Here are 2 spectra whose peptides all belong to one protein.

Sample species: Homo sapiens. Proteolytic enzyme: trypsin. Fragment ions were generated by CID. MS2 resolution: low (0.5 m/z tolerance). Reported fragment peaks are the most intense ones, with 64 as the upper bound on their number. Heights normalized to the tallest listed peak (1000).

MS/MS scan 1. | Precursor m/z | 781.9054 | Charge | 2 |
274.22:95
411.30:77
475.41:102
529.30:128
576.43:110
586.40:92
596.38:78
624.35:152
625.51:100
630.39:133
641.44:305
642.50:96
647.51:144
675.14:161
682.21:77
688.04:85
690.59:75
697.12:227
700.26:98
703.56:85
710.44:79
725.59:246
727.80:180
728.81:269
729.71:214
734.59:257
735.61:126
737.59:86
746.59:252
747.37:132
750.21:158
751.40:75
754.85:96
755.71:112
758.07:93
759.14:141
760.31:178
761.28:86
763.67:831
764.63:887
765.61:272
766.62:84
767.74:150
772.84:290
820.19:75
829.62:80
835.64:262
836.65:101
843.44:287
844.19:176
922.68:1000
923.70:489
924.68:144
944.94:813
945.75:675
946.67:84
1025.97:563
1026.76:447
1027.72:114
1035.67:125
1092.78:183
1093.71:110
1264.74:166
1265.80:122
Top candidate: IGQD[Carbamidomethyl]GISTSATTNLK, 90%
Peak assignments: y4 (475.41) | y5 (576.43) | b6 (641.44) | b6 isotope (642.50) | y6 (647.51) | y13²⁺ (697.12) | b7-H2O (710.44) | y14²⁺ (725.59) | y7 (734.59) | y7 isotope (735.61) | b8 (829.62) | y8 (835.64) | y8 isotope (836.65) | y9 (922.68) | y9 isotope (923.70) | y10 (1035.67) | y11 (1092.78) | y11 isotope (1093.71) | y12 (1264.74) | y12 isotope (1265.80)

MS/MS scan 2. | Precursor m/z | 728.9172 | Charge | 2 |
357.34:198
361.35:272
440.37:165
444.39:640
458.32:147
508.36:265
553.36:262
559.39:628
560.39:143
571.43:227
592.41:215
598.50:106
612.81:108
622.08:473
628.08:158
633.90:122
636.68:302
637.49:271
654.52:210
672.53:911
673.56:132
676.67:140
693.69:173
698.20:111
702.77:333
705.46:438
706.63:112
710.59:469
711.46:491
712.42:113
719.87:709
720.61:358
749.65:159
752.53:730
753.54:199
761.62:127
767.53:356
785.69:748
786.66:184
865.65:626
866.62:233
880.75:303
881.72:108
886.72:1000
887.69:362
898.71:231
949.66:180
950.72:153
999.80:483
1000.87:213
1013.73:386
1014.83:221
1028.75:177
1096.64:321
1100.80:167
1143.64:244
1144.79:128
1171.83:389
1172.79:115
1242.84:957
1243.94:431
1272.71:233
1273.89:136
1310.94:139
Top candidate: TLAD[Carbamidomethyl]LTLLDSPIK, 90%
Peak assignments: y3 (357.34) | b4-H2O (440.37) | y4 (444.39) | b4 (458.32) | b5-H2O (553.36) | y5 (559.39) | y5 isotope (560.39) | b5 (571.43) | y11²⁺ (622.08) | b6-H2O or y6-H2O (654.52) | y6 (672.53) | y6 isotope (673.56) | p-H2O²⁺ (719.87) | y7 (785.69) | y7 isotope (786.66) | y8 (886.72) | y8 isotope (887.69) | b8 (898.71) | y9 (999.80) | y9 isotope (1000.87) | b9 (1013.73) | b9 isotope (1014.83) | b10 (1100.80) | y10 (1171.83) | y10 isotope (1172.79) | y11 (1242.84) | y11 isotope (1243.94) | b12 (1310.94)

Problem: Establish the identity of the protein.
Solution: Apolipoprotein B-100 (APOB, P04114).